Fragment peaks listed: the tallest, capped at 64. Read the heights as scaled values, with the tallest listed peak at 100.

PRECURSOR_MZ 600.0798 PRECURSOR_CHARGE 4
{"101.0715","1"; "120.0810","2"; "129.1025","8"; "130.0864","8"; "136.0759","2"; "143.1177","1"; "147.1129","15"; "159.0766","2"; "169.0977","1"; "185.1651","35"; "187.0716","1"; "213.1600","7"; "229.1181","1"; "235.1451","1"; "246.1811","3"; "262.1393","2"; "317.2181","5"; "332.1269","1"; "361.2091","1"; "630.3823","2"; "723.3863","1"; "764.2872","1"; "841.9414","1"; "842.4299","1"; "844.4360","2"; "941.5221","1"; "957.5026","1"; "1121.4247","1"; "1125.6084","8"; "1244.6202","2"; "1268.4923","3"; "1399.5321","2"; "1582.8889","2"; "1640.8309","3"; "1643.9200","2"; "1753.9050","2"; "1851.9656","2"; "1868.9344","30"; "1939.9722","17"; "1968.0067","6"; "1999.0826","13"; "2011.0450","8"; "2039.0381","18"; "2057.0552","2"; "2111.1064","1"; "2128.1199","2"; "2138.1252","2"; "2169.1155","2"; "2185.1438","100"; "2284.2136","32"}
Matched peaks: 147.1129: y1 +K, 246.1811: y2 +V, 317.2181: y3 +A, 941.5221: y9, 1582.8889: y14, 1999.0826: y17 +MRE, 2128.1199: y18 +E, 2185.1438: y19 +G, 2284.2136: y20 +V, 213.1600: b2 +LV, 129.1025: y1-H2O, 130.0864: y1-NH3, 2111.1064: y18-NH3, 185.1651: a2, 159.0766: int(GE-CO), 187.0716: int(GE), 229.1181: int(LD), 101.0715: Imm-Q, 120.0810: Imm-F
Matches:
1. LVGEMREPFLQRPLGELDAVK [highly likely]
PTMs: none
Calculated monoisotopic mass: 2396.2886 Da
Matched intensity: 65%
Cleavages seen: 9 of 20
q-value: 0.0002
From protein: Iron-sulfur cluster carrier protein (salA, P50863)
Protein positions: 10-30
Taxon: Bacillus subtilis
Order taken from the database: M5-E7, P8-R12, P13-D18

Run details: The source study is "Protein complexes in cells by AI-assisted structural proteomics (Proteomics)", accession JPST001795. Origin (species): Bacillus subtilis subsp. subtilis str. 168. Conditions of this sample: strain: 168. Proteins were cut into peptides with trypsin. Acquired on Q Exactive.